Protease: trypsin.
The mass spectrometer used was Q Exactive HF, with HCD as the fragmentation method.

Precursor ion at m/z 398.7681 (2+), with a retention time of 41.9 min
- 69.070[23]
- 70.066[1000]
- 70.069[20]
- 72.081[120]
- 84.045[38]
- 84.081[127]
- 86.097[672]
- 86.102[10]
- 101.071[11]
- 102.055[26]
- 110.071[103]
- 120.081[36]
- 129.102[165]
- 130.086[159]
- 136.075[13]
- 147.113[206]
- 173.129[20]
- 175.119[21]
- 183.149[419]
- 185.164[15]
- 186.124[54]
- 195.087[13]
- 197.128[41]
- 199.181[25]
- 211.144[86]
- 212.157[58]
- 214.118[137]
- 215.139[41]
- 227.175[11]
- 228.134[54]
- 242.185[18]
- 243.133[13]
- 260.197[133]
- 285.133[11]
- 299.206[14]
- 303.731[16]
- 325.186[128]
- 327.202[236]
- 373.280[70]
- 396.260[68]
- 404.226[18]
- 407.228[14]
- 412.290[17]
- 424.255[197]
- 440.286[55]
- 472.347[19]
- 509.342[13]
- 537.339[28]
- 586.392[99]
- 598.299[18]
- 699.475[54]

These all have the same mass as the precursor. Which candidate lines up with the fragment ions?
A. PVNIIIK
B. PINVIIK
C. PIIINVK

B: PINVIIK.

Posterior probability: 99%
Peak identities:
70.066,imm(P)
86.097,imm(L/I)
183.149,a2
327.202,internal-INV
147.113,y1
424.255,b4
129.102,y1-18
130.086,y1-17
214.118,internal-NV
260.197,y2
325.186,b3
84.081,imm(K-17)
72.081,imm(V)
586.392,y5
211.144,b2
373.280,y3
396.260,a4
440.286,internal-INVI
228.134,internal-IN
699.475,y6
186.124,internal-NV-28
537.339,b5
199.181,internal-II-28
472.347,y4
242.185,y2-18
407.228,b4-17
509.342,a5
227.175,internal-II